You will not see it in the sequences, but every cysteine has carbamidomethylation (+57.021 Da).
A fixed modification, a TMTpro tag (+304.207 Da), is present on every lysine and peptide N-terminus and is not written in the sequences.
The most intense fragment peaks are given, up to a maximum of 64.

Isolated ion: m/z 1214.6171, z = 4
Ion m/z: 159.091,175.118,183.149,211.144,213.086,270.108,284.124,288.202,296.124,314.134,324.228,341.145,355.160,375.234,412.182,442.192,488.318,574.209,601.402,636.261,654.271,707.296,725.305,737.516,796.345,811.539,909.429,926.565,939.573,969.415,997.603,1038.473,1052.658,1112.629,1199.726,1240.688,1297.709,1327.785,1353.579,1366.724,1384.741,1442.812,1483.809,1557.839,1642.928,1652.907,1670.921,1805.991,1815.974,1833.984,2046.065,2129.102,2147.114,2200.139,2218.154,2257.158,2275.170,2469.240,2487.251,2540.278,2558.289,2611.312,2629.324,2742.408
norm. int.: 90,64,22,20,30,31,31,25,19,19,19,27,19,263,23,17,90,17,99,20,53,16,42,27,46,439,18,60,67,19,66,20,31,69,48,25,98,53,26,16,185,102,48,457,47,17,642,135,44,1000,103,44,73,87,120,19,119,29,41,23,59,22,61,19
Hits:
1. KSDLFQDDLYPDTAGPDAALEAEDWVSGQDADPILISLR (confidence 99%)
Molecular formula: C203[13C]14H334N48[15N]4O73
Intensity explained: 95%
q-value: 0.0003
From protein: Coronin-1B (Coro1b, O89046)
Protein's organism: Rattus norvegicus
Measured neutral mass: 4854.439 Da
Residues whose order the peaks leave open: S2-D3, P11-D12, P16-D17, E21-W25, P33-I34
Matched peaks:
159.091,immonium W
175.118,y1
183.149,int(PI-28)
211.144,int(PI)
213.086,int(PD)
270.108,int(GPD)
284.124,int(PDA)
288.202,y2
296.124,int(PDT-18)
314.134,int(PDT)
324.228,int(PIL)
341.145,int(AGPD)
355.160,int(PDAA)
375.234,y3
442.192,int(PDTAG)
488.318,y4
601.402,y5
737.516,b1
811.539,y7
926.565,y8
939.573,b3
997.603,y9
1052.658,b4
1112.629,y10
1199.726,b5
1240.688,y11
1297.709,y12
1327.785,b6
1366.724,y13-18
1384.741,y13
1442.812,b7
1483.809,y14
1557.839,b8
1642.928,a9
1652.907,b9-18
1670.921,b9
1805.991,a10
1815.974,b10-18
1833.984,b10
2046.065,b12
2129.102,b13-18
2147.114,b13
2200.139,b14-18
2218.154,b14
2257.158,b15-18
2275.170,b15
2469.240,b17-18
2487.251,b17
2540.278,b18-18
2558.289,b18
2611.312,b19-18
2629.324,b19
2742.408,b20

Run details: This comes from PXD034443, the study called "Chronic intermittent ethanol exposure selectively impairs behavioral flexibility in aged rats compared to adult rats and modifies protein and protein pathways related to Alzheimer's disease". The sample derives from Rattus norvegicus. Recorded for this sample: material: hippocampus; time: aged (70 weeks old at start); tmt mix: ethanol gavage and water gavage rats; fraction: 18. Enzymatic digestion was performed using trypsin. Tandem mass spectra were obtained on Q Exactive HF.